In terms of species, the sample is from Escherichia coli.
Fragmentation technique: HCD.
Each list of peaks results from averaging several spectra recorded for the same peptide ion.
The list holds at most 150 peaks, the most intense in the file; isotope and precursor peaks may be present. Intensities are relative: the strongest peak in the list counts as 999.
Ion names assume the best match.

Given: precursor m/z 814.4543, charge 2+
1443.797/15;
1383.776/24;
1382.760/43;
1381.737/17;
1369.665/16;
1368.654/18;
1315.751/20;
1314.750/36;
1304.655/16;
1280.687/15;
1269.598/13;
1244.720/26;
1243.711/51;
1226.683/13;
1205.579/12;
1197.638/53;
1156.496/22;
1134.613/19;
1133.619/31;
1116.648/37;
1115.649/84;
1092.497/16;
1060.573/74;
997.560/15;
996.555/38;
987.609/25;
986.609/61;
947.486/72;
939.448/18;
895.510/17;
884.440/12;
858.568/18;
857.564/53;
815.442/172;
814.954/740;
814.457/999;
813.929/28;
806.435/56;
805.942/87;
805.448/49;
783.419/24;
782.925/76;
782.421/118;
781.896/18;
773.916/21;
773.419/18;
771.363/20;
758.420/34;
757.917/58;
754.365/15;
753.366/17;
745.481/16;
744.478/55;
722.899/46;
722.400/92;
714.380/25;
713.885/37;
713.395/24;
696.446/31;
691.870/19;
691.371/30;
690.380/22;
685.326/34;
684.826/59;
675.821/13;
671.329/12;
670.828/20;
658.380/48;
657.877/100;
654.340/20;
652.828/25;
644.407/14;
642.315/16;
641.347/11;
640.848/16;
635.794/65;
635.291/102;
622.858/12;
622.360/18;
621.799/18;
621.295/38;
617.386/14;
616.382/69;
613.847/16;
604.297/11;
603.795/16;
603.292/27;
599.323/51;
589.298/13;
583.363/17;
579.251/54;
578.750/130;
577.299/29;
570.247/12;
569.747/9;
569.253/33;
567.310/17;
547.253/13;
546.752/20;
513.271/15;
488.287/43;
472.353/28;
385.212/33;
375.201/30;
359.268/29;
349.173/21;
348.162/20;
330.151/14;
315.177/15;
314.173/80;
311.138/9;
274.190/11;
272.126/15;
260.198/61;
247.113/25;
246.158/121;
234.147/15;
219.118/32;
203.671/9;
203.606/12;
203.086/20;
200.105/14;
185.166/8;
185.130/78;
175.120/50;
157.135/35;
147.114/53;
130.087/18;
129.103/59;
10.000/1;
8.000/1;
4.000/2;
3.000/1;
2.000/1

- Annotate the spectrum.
  m/z 175.120: y1
m/z 246.158: y2
m/z 375.201: y3
m/z 488.287: y4
m/z 616.382: y5
m/z 744.478: y6
m/z 857.564: y7
m/z 986.609: y8
m/z 1115.649: y9
m/z 1243.711: y10
m/z 622.360: y10(2+)
m/z 1314.750: y11
m/z 657.877: y11(2+)
m/z 1443.797: y12
m/z 722.400: y12(2+)
m/z 757.917: y13(2+)
m/z 185.130: b2
m/z 314.173: b3
m/z 385.212: b4
m/z 513.271: b5
m/z 642.315: b6
m/z 771.363: b7
m/z 884.440: b8
m/z 1382.760: b12
m/z 1226.683: y10-17
m/z 613.847: y10-17(2+)
m/z 713.395: y12-18(2+)
m/z 713.885: y12-17(2+)
m/z 157.135: a2
m/z 805.448: p-18(2+)
m/z 805.942: p-17(2+)
m/z 814.457: p(2+)
m/z 200.105: int(AQ)
m/z 272.126: int(AEA)
m/z 315.177: b3 13C
m/z 617.386: y5 13C
m/z 622.858: y10(2+) 13C
m/z 658.380: y11(2+) 13C
m/z 714.380: y12-17(2+) 13C
m/z 722.899: y12(2+) 13C
m/z 745.481: y6 13C
m/z 758.420: y13(2+) 13C
m/z 806.435: p-17(2+) 13C
m/z 814.954: p(2+) 13C
m/z 815.442: p(2+) 13C2
m/z 858.568: y7 13C
m/z 987.609: y8 13C
m/z 1116.648: y9 13C
m/z 1244.720: y10 13C
m/z 1315.751: y11 13C
m/z 1383.776: b12 13C

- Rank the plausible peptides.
  LAEAQEELKKLEAR [almost certain]

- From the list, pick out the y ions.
  y1, y2, y3, y4, y5, y6, y7, y8, y9, y10, y11, y12 and y13.

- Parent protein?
  Protein YqjC (yqjC, P42616), residues 107 to 120.

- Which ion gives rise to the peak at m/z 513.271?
  Peak m/z 513.271 -> b5: the first 5 residues (LAEAQ), charge 1+.

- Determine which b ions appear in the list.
  b2, b3, b4, b5, b6, b7, b8 and b12.